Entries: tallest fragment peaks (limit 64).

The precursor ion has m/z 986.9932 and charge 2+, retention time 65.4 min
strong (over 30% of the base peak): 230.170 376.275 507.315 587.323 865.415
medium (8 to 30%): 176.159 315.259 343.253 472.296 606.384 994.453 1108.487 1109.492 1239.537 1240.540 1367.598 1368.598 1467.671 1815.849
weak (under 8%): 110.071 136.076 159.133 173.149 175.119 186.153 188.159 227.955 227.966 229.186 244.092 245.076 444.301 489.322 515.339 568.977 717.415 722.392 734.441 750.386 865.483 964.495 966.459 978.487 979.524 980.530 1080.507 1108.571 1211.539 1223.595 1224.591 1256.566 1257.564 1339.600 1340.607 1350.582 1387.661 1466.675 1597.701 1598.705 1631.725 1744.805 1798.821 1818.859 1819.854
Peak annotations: 136.076 -> imm. Y, 230.170 -> intact tag, 244.092 -> int. EN, 245.076 -> int. ED, 315.259 -> a1, 343.253 -> b1, 376.275 -> y1, 444.301 -> a2, 472.296 -> b2, 507.315 -> y2, 587.323 -> b3, 606.384 -> y3, 717.415 -> y4-17, 722.392 -> a4, 734.441 -> y4, 750.386 -> b4, 865.415 -> b5, 865.483 -> y5, 966.459 -> a6, 979.524 -> y6, 994.453 -> b6, 1108.571 -> y7, 1211.539 -> a8, 1223.595 -> y8, 1224.591 -> y8 isotope, 1239.537 -> b8, 1339.600 -> a9, 1350.582 -> b9-17, 1367.598 -> b9, 1466.675 -> b10, 1597.701 -> b11
Best match: [+229.1629]-IEDYDENMQVMK[+229.1629]
Conf.: 99%
Alternatives: -
Modifications: a TMT 6/10/11-plex tag on the N-terminus and a TMT 6/10/11-plex tag on K12 | Monoisotopic mass: 1971.9687 Da | Precursor error: +1.6 ppm | Explained intensity: 66% | Bond coverage: 11 of 11 | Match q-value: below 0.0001 | From protein: Kinesin-like protein (pav, Q8SXT9) | Protein positions: 433-444

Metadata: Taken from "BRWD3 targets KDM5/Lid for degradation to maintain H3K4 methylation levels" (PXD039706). Species sampled: Drosophila melanogaster. Experimental condition: material: embryos; time: 18-24 h after egg laying; extract: anti-HA immunoprecipitation; mixed conditions: BRWD3-HA IP and Oregon-R control IP, 3 replicates each. Proteolysis was carried out with trypsin. Data were collected with HCD fragmentation on Orbitrap Fusion.